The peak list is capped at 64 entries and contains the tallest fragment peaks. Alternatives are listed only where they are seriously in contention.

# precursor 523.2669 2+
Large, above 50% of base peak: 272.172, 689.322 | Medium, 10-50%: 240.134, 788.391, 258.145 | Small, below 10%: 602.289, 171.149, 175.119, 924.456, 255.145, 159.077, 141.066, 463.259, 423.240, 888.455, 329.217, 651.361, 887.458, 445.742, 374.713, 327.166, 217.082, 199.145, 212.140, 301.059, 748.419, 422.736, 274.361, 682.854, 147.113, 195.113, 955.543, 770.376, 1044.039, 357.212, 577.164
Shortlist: {"GTVVSSQDPR": "almost certain"}
Chemical formula: C42H72N14O17; Calculated mass: 1044.5200 Da; Bond coverage: 6 of 9; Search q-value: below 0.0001; Neutral mass: 1044.519 Da; Residues whose order the peaks leave open: G1-T2, S6-D8
Ion assignments: b2-H2O = 141.066, b2 = 159.077, int VV-CO = 171.149, y1 = 175.119, int VV = 199.145, b3-H2O = 240.134, y2-NH3 = 255.145, b3 = 258.145, y2 = 272.172, a4 = 329.217, b4 = 357.212, y5 = 602.289, y6 = 689.322, y7-H2O = 770.376, y7 = 788.391, y8 = 887.458

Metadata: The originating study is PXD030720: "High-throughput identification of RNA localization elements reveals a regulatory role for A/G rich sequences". Sample source (organism): Mus musculus. Conditions of this sample: material: RNA pull-down eluate from differentiated neuronal cell lysate; extract: desthiobiotinylated RNA affinity purification. Digestion of the proteins employed trypsin. Data were collected on Q Exactive HF. Where isotope peaks gave a fragment's charge, it was converted to its singly charged m/z.